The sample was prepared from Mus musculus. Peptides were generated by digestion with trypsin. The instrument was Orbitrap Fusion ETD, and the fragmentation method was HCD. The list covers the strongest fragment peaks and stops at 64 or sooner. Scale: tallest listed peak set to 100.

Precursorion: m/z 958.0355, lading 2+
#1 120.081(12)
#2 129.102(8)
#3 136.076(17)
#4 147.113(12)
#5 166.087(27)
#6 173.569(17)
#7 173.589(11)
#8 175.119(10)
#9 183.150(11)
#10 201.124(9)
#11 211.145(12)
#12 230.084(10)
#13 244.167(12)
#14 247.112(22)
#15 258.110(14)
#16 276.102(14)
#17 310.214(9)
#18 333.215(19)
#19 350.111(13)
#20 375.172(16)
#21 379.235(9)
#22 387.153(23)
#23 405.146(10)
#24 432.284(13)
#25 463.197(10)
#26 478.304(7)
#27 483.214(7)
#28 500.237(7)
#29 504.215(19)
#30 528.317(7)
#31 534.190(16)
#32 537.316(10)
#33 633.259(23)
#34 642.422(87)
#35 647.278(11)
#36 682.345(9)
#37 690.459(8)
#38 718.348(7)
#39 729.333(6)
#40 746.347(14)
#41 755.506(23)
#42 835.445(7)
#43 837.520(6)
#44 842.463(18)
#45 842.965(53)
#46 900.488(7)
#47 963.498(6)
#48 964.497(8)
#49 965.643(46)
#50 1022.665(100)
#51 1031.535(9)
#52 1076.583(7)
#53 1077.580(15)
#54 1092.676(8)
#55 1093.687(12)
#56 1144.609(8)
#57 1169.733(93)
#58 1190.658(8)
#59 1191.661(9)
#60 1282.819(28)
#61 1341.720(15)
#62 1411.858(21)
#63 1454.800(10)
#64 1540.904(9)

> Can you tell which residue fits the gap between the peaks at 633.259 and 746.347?
For a gap of 113.088, the match is leucine or isoleucine (L/I), with residue mass 113.084.

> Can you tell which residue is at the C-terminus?
It is lysine (K).

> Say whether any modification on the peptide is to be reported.
Yes, the peptide carries oxidation on M2.

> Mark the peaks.
147.113 y1 +K, 333.215 y3 +SV, 432.284 y4 +V, 642.422 y6 +PI, 755.506 y7 +L, 965.643 y9 +PI, 1022.665 y10 +G, 1169.733 y11 +F, 1282.819 y12 +I, 1411.858 y13 +E, 1540.904 y14 +E, 247.112 b2 +VM(ox), 375.172 b3 +Q, 504.215 b4 +E, 633.259 b5 +E, 746.347 b6 +I, 129.102 y1-H2O, 682.345 b6-CH4SO, 718.348 a6, 183.150 internal PI-CO, 211.145 internal PI, 258.110 internal QE, 276.102 internal M(ox)Q, 310.214 internal PIV, 387.153 internal QEE, 405.146 internal M(ox)QE, 500.237 internal QEEI, 534.190 internal M(ox)QEE, 120.081 F immonium

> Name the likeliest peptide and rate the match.
VM(ox)QEEIFGPILPIVSVK, probability 0.99

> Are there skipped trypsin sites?
There are none.

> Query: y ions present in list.
y1, y3, y4, y6, y7, y9, y10, y11, y12, y13 and y14.